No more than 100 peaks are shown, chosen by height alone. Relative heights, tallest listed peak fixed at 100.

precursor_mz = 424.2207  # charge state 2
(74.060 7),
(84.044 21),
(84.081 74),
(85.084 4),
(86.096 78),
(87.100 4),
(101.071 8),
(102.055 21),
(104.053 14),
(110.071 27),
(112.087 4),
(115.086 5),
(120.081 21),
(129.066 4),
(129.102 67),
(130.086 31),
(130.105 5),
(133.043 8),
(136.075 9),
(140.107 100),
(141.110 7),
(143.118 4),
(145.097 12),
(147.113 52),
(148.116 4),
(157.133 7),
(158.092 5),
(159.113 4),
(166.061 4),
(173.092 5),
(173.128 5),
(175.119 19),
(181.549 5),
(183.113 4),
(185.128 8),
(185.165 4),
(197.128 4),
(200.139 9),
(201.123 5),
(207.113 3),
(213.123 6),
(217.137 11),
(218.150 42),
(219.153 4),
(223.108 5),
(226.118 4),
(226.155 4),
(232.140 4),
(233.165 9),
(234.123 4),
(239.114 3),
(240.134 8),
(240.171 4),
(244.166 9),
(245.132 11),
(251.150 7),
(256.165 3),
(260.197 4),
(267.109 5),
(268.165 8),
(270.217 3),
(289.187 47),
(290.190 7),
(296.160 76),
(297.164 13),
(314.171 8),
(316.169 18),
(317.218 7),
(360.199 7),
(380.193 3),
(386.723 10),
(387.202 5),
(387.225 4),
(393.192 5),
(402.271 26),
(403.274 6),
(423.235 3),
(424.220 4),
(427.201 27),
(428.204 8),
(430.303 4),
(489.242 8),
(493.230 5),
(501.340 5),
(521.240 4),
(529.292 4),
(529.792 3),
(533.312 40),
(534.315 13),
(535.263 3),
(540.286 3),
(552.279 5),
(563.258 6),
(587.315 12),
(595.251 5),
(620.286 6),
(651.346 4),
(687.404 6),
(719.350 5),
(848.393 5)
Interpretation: C(+57.02)GEALGLK
Conf.: 0.99
Modifications: carbamidomethylation on C1 | Calculated mass: 846.4269 Da | Precursor error: -0.1 ppm | Share of listed intensity explained: 31% | Bonds covered: 6 of 7 | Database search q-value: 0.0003 | Residues the ladder does not order: G2-E3
Marked peaks: y1 147.113, y2 260.197, y3 317.218, y4 430.303, y5 501.340, y7 687.404, y1-H2O 129.102, y1-NH3 130.086, a1 133.043, p(2+) 424.220, Imm-E-H2O 84.044, Imm-K-NH3 84.081, Imm-L/I 86.096, Imm-E 102.055, Imm-K-NH3+i 85.084, Imm-L/I+i 87.100, y1-H2O+i 130.105, y1+i 148.116
Another precursor seems to contribute: TAIHEVMEQGR (3+), giving b2 173.092, y1 175.119, y2 232.140, y3 360.199, b4 423.235, y4 489.242, b5 552.279, y5 620.286, b6 651.346, y6 719.350, y7 848.393

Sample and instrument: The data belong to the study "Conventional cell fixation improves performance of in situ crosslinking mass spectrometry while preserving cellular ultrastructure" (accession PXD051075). Organisms in this study: Escherichia coli and Homo sapiens. Sample conditions: strain: A549; material: cells; treatment: no fixation; dose: 1 mM labeling reagent; time: 30 min labeling; medium: Ham's F-12K with 10% FBS. enzyme=trypsin. The instrument in this experiment was Orbitrap Eclipse; ions were fragmented by HCD.